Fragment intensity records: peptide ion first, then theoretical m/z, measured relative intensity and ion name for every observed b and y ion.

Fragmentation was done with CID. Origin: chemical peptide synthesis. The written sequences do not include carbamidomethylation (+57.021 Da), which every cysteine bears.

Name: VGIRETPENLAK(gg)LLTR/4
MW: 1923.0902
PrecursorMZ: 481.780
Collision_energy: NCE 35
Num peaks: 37
157.097 1 b2
175.119 3 y1
195.129 1 y3^2
251.671 1 y4^2
276.167 17 y2
328.690 7 b6^2
372.740 11 y5^2
377.216 2 b7^2
389.251 30 y3
391.231 2 y9^3
408.259 11 y6^2
423.582 14 y10^3
426.282 2 b4
441.738 10 b8^2
457.265 3 y11^3
464.801 2 y7^2
474.928 3 b12^3
498.759 13 b9^2
502.335 26 y4
512.623 13 b13^3
521.822 7 y8^2
550.318 8 b14^3
552.313 4 y13^3
555.325 14 b5
584.000 6 b15^3
586.343 2 y9^2
590.007 28 y14^3
590.820 14 b11^2
609.015 100 y15^3
634.870 23 y10^2
656.373 12 b6
711.889 3 b12^2
744.473 6 y5
768.431 5 b13^2
815.510 3 y6
882.468 1 b8
996.511 1 b9

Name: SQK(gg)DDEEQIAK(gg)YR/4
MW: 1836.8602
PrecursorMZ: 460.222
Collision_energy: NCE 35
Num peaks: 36
175.119 3 y1
216.098 15 b2
217.791 1 y4^3
229.622 6 b3^2
287.135 8 b4^2
290.664 8 y3^2
298.171 1 y6^3
326.182 23 y4^2
338.182 26 y2
341.186 3 y7^3
344.648 14 b5^2
382.724 18 y5^2
384.200 4 y8^3
409.170 10 b6^2
422.542 12 y9^3
446.754 29 y6^2
473.691 8 b7^2
500.902 5 b11^3
511.275 21 y7^2
537.720 27 b8^2
541.597 100 y11^3
555.257 2 b12^3
573.263 9 b4
575.796 62 y8^2
580.320 43 y3
584.283 4 y12^3
594.262 22 b9^2
629.781 4 b10^2
633.310 30 y9^2
651.357 30 y4
688.290 2 b5
690.823 11 y10^2
764.441 5 y5
817.332 2 b6
946.375 1 b7
1074.433 2 b8

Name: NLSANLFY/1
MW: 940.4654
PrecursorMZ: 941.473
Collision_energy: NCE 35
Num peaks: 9
329.150 3 y2
386.203 7 b4
500.246 7 b5
556.277 7 y4
613.330 78 b6
627.314 4 y5
714.346 10 y6
760.399 100 b7
827.430 3 y7

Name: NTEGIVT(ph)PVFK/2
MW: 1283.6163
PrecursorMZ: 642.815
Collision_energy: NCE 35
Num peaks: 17
216.098 3 b2
294.181 1 y2
345.140 1 b3
402.162 2 b4
442.238 2 y7^2
490.302 6 y4
515.246 5 b5
535.270 5 y9^2
585.794 3 y10^2
614.314 100 b6
671.316 10 y5
770.385 15 y6
795.328 1 b7
883.469 2 y7
940.490 9 y8
1069.533 4 y9
1138.518 1 b10

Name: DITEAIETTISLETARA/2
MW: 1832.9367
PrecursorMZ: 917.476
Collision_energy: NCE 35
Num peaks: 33
317.193 3 y3
330.166 1 b3
418.241 16 y4
459.209 2 b4
530.246 5 b5
531.793 2 y10^2
547.283 21 y5
596.314 3 y11^2
643.330 9 b6
652.856 4 y12^2
660.367 18 y6
688.375 7 y13^2
747.400 37 y7
752.896 11 y14^2
772.372 13 b7
803.420 18 y15^2
859.962 25 y16^2
860.484 31 y8
872.952 100 b16^2
873.420 86 b8
961.531 10 y9
974.468 11 b9
1062.579 11 y10
1087.552 13 b10
1174.584 12 b11
1191.622 13 y11
1287.668 6 b12
1304.706 6 y12
1375.743 3 y13
1416.710 8 b13
1504.785 3 y14
1517.758 5 b14
1588.795 4 b15

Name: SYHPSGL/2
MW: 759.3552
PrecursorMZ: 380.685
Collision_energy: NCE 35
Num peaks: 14
132.102 26 y1
189.123 29 y2
243.111 3 b4^2
251.103 19 b2
276.155 4 y3
315.138 8 b6^2
337.169 6 y6^2
373.208 100 y4
388.162 48 b3
485.214 4 b4
510.267 56 y5
572.246 47 b5
629.268 87 b6
673.330 6 y6

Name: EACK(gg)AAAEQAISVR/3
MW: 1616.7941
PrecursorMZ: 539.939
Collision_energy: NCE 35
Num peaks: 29
175.119 6 y1
201.087 6 b2
237.655 2 y4^2
273.174 2 y5^2
274.187 17 y2
337.203 11 y6^2
361.219 71 y3
373.169 2 b6^2
401.725 10 y7^2
408.687 3 b7^2
437.243 15 y8^2
472.762 24 y9^2
474.303 100 y4
508.280 14 y10^2
545.341 27 y5
572.756 23 b10^2
603.255 3 b4
629.349 31 y11^2
672.814 4 b12^2
673.399 31 y6
674.293 13 b5
709.364 17 y12^2
722.348 4 b13^2
745.330 8 b6
802.442 9 y7
816.367 4 b7
873.479 4 y8
945.409 4 b8
1144.505 1 b10

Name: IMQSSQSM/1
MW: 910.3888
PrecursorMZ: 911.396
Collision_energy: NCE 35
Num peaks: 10
365.149 5 y3
373.190 13 b3
452.181 6 y4
460.222 17 b4
539.213 24 y5
547.254 41 b5
667.272 46 y6
675.313 100 b6
762.345 78 b7
798.312 6 y7

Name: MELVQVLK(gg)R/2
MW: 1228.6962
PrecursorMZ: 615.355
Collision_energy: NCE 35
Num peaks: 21
175.119 3 y1
261.090 37 b2
315.208 3 y4^2
374.174 48 b3
379.238 5 y5^2
417.257 40 y2
428.772 9 y6^2
473.243 26 b4
485.314 39 y7^2
528.299 4 b8^2
530.341 82 y3
549.835 14 y8^2
601.301 37 b5
629.409 46 y4
700.370 22 b6
757.468 100 y5
813.454 17 b7
856.536 39 y6
969.620 25 y7
1055.592 18 b8
1098.663 2 y8

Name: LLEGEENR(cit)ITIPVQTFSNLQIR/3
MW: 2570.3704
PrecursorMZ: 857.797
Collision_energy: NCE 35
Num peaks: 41
288.203 7 y2
322.198 3 y5^2
416.262 5 y3
528.272 10 b9^2
529.346 4 y4
542.282 9 b5
553.801 13 y9^2
578.796 5 b10^2
603.336 2 y10^2
635.338 8 b11^2
643.389 66 y5
651.862 100 y11^2
671.325 4 b6
683.864 7 b12^2
708.404 23 y12^2
730.421 38 y6
733.398 6 b13^2
758.928 21 y13^2
785.368 27 b7
797.428 11 b14^2
815.470 13 y14^2
877.489 23 y7
894.012 6 y15^2
942.453 7 b8
965.002 15 b17^2
978.537 20 y8
1015.555 14 y17^2
1022.023 3 b18^2
1055.537 28 b9
1078.565 14 b19^2
1106.595 16 y9
1108.587 6 y19^2
1142.595 3 b20^2
1156.584 17 b10
1199.137 34 b21^2
1205.664 12 y10
1229.651 17 y21^2
1269.668 82 b11
1302.716 43 y11
1415.801 5 y12
1593.848 3 b14

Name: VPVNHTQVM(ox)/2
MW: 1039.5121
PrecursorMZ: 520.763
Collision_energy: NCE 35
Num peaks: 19
166.053 32 y1
197.128 5 b2
265.122 31 y2
296.197 3 b3
388.706 19 b7^2
393.180 5 y3
410.240 3 b4
422.703 4 y7^2
438.240 22 b8^2
471.229 100 y8^2
494.228 10 y4
547.299 8 b5
631.287 7 y5
648.346 8 b6
745.330 10 y6
776.405 46 b7
844.398 15 y7
875.473 82 b8
941.451 5 y8

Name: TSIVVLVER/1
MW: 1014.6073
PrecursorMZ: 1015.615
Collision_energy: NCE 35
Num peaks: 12
302.171 3 b3
401.239 51 b4
403.230 27 y3
500.308 86 b5
516.314 31 y4
613.392 100 b6
615.382 28 y5
712.460 12 b7
714.451 41 y6
827.535 41 y7
841.503 19 b8
914.567 46 y8

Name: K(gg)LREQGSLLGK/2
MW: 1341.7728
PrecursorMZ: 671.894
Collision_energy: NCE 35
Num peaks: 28
204.134 17 y2
259.171 1 y5^2
317.218 25 y3
356.229 6 b2
385.219 2 b5^2
413.730 2 b6^2
416.232 2 y8^2
430.302 13 y4
457.246 11 b7^2
494.283 4 y9^2
512.330 9 b3
513.788 35 b8^2
517.334 7 y5
550.825 8 y10^2
570.330 26 b9^2
574.356 13 y6
598.841 29 b10^2
641.373 35 b4
702.414 5 y7
769.432 12 b5
826.453 10 b6
831.457 5 y8
913.485 16 b7
987.558 9 y9
1026.569 61 b8
1100.642 2 y10
1139.653 100 b9
1196.675 36 b10

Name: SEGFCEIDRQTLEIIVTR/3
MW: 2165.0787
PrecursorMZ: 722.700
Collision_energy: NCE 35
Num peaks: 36
217.082 4 b2
274.103 3 b3
276.167 6 y2
375.235 19 y3
421.172 4 b4
422.269 2 y7^2
472.792 2 y8^2
488.319 44 y4
536.822 1 y9^2
547.732 2 b9^2
581.202 2 b5
601.403 42 y5
611.761 6 b10^2
614.872 9 y10^2
662.285 28 b11^2
672.386 14 y11^2
710.245 44 b6
728.928 3 y12^2
730.446 55 y6
783.349 54 b13^2
793.449 15 y13^2
823.329 5 b7
839.891 42 b14^2
843.530 26 y7
873.464 20 y14^2
896.433 20 b15^2
938.356 4 b8
944.578 9 y8
945.967 11 b16^2
946.999 17 y15^2
975.509 100 y16^2
996.491 7 b17^2
1072.636 2 y9
1094.457 1 b9
1222.516 2 b10
1323.563 2 b11